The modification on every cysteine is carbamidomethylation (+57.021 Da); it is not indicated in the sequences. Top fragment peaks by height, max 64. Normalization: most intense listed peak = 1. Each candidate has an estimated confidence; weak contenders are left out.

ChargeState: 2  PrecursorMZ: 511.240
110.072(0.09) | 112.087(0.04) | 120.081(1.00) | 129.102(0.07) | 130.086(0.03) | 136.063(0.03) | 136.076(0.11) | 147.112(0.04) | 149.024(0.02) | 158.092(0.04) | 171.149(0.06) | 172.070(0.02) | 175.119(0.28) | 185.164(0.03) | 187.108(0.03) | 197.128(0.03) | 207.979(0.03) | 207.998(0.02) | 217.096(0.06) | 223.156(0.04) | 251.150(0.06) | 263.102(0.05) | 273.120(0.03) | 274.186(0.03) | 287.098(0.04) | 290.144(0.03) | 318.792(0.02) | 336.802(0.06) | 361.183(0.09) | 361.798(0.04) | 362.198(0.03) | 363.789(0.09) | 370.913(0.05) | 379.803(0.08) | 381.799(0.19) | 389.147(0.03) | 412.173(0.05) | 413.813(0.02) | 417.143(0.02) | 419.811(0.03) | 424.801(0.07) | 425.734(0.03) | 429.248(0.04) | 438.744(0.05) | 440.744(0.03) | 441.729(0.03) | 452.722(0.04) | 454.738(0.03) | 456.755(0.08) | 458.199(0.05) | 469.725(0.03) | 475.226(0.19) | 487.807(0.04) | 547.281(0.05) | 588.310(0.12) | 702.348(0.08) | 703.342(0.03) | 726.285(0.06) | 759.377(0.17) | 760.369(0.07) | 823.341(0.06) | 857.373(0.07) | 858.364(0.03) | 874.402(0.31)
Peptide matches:
  FN(deam)GNLNADR (prob. 0.99)
Modified residues: deamidation on N2 | Elemental formula: C42H64N14O16 | Theoretical neutral mass: 1020.4625 Da | Intensity explained: 54% | Bond coverage: 8 of 8 | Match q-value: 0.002 | Neutral mass: 1020.465 Da | Order taken from the database: none
Matched peaks:
175.119: y1
290.144: y2
361.183: y3
475.226: y4
588.310: y5
702.348: y6
759.377: y7
874.402: y8
263.102: b2
158.092: y1-NH3
273.120: y2-NH3
458.199: y4-NH3
857.373: y8-NH3
417.143: b4-NH3
172.070: internal-GN
287.098: internal-N(deam)GN
112.087: immonium R-NH3
120.081: immonium F

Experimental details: Protein digestion was performed with trypsin. Peptides were fragmented with HCD and the spectra were recorded on Q Exactive.